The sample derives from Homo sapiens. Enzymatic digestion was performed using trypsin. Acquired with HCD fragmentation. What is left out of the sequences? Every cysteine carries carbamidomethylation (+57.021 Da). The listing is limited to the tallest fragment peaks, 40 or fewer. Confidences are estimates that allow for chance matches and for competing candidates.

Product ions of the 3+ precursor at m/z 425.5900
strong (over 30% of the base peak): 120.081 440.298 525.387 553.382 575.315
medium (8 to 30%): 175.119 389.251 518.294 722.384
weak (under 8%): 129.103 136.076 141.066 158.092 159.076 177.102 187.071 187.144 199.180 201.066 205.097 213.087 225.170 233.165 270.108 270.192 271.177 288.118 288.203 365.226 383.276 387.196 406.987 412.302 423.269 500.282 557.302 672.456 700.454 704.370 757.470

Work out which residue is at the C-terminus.
R = arginine.

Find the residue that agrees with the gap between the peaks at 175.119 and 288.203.
The residue matching the gap of 113.084 is leucine or isoleucine (L/I), residue mass 113.084.

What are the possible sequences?
* RLLGLFGETLR (almost certain, 99%)

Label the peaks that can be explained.
120.081,imm F
158.092,y1-17
159.076,GE-28 internal
175.119,y1
177.102,FG-28 internal
187.071,GE internal
205.097,FG internal
270.108,GET-18 internal
270.192,b2
271.177,y2-17
288.118,GET internal
288.203,y2
383.276,b3
389.251,y3
412.302,a4
423.269,b4-17
440.298,b4
500.282,y4-18
518.294,y4
525.387,a5
553.382,b5
557.302,y5-18
575.315,y5
672.456,a6
700.454,b6
704.370,y6-18
722.384,y6
757.470,b7

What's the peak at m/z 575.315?
At m/z 575.315: y5, corresponding to the last 5 residues (GETLR), charge 1+.